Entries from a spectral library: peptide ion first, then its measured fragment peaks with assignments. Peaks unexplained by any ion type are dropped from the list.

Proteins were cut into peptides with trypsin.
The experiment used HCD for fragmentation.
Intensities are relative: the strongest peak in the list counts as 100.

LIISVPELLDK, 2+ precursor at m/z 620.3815
129.103 <47> [y1-H2O]
130.087 <17> [y1-NH3]
147.113 <27> [y1]
199.181 <100> [a2]
227.176 <51> [b2]
488.315 <48> [y4]
714.404 <63> [y6]
813.475 <88> [y7]
900.505 <20> [y8]
1013.595 <20> [y9]
Probability: 99%

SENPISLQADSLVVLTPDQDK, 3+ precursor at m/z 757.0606
129.103 <20> [y1-H2O]
130.087 <7> [y1-NH3]
147.114 <13> [y1]
173.129 <8> [int. IS-CO]
183.149 <14> [int. PI-CO]
185.165 <19> [int. LV-CO]
189.087 <13> [a2]
201.124 <13> [int. IS]
211.145 <7> [int. PI]
213.087 <7> [int. PD]
213.161 <10> [int. LV]
217.082 <27> [b2]
242.151 <6> [int. LQ]
244.094 <6> [int. EN]
280.168 <6> [int. PIS-H2O]
298.179 <5> [int. PIS]
301.645 <6> [y5++]
325.189 <6> [int. NPI]
329.184 <6> [int. SLQ]
331.124 <13> [b3]
341.145 <9> [int. ENP]
373.174 <10> [y3-NH3]
390.197 <12> [y3]
456.171 <14> [int. PDQD]
505.224 <13> [y4]
513.266 <6> [a5]
524.245 <6> [b5-NH3]
539.321 <7> [int. PISLQ]
541.266 <8> [b5]
584.265 <10> [y5-H2O]
602.280 <100> [y5]
703.327 <57> [y6]
741.387 <5> [b7]
798.401 <8> [y7-H2O]
812.420 <5> [y15-H2O++]
816.412 <41> [y7]
869.443 <6> [b8]
897.475 <8> [y8-H2O]
915.480 <40> [y8]
1014.546 <17> [y9]
1124.530 <8> [b11-H2O]
1142.539 <7> [b11]
Probability: 99%

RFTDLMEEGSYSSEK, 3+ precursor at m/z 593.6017
120.081 <74> [imm(F)]
129.103 <100> [y1-H2O]
130.087 <30> [y1-NH3]
136.076 <62> [imm(Y)]
147.113 <76> [y1]
258.145 <35> [y2-H2O]
276.156 <29> [y2]
363.186 <13> [y3]
450.219 <23> [y4]
520.251 <75> [b4]
633.338 <74> [b5]
757.333 <30> [y7]
764.377 <41> [b6]
886.362 <14> [y8]
893.414 <18> [b7]
Probability: 99%

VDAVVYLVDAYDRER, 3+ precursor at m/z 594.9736
112.087 <7> [imm(R-NH3)]
136.076 <33> [imm(Y)]
143.118 <29> [int. AV-CO]
171.113 <20> [int. AV]
171.150 <7> [int. VV-CO]
175.119 <27> [y1]
187.073 <14> [int. DA]
187.108 <41> [a2]
199.145 <8> [int. VV]
215.103 <100> [b2]
230.636 <8> [y3++]
235.145 <20> [int. VY-CO]
249.161 <15> [int. YL-CO]
258.146 <6> [a3]
263.139 <24> [int. VY]
270.183 <10> [int. AVV]
277.156 <16> [int. YL]
286.141 <93> [b3]
304.163 <11> [y2]
357.214 <13> [a4]
362.208 <7> [int. VVY]
376.225 <11> [int. VYL]
385.209 <19> [b4]
405.199 <73> [y6++]
443.240 <5> [y3-NH3]
460.264 <27> [y3]
462.714 <6> [y7++]
491.250 <6> [int. YLVD]
512.243 <11> [y8++]
558.266 <4> [y4-NH3]
568.790 <37> [y9++]
650.321 <67> [y10++]
699.856 <86> [y11++]
721.327 <5> [y5-NH3]
749.389 <31> [y12++]
784.909 <56> [y13++]
791.383 <8> [y6-H2O]
792.370 <10> [y6-NH3]
809.387 <16> [y6]
842.423 <37> [y14++]
906.407 <6> [y7-H2O]
907.393 <21> [y7-NH3]
924.420 <8> [y7]
1006.459 <22> [y8-NH3]
1023.494 <7> [y8]
1119.550 <12> [y9-NH3]
1282.610 <10> [y10-NH3]
Probability: 99%

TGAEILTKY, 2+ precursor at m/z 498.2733
131.082 <39> [a2]
136.076 <82> [imm(Y)]
141.067 <12> [b2-H2O]
159.077 <100> [b2]
182.083 <9> [y1]
212.103 <15> [b3-H2O]
230.115 <39> [b3]
258.111 <13> [int. GAE]
310.176 <35> [y2]
314.175 <11> [int. AEI]
359.157 <23> [b4]
411.225 <23> [y3]
524.311 <23> [y4]
637.396 <19> [y5]
894.501 <10> [y8]
Probability: 99%